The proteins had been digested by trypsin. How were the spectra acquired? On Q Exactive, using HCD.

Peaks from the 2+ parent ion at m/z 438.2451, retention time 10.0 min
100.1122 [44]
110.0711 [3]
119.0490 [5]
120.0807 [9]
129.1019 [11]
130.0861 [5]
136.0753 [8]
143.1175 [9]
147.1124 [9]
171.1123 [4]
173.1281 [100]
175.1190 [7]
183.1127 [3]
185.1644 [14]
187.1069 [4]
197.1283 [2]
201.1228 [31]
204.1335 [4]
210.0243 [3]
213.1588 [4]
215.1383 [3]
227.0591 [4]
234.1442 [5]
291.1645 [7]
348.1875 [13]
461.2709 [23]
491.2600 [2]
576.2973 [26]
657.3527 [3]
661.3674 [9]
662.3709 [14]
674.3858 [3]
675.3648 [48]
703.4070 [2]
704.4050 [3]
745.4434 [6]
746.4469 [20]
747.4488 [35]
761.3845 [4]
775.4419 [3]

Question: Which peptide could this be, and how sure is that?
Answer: SIVDSNLK
Confidence: 95%

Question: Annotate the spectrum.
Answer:
| m/z | ion |
|---|---|
| 147.1124 | y1 +K |
| 461.2709 | y4 +SNL |
| 576.2973 | y5 +D |
| 675.3648 | y6 +V |
| 201.1228 | b2 +SI |
| 129.1019 | y1-H2O |
| 130.0861 | y1-NH3 |
| 657.3527 | y6-H2O |
| 183.1127 | b2-H2O |
| 173.1281 | a2 |
| 185.1644 | int(IV-CO) |
| 213.1588 | int(IV) |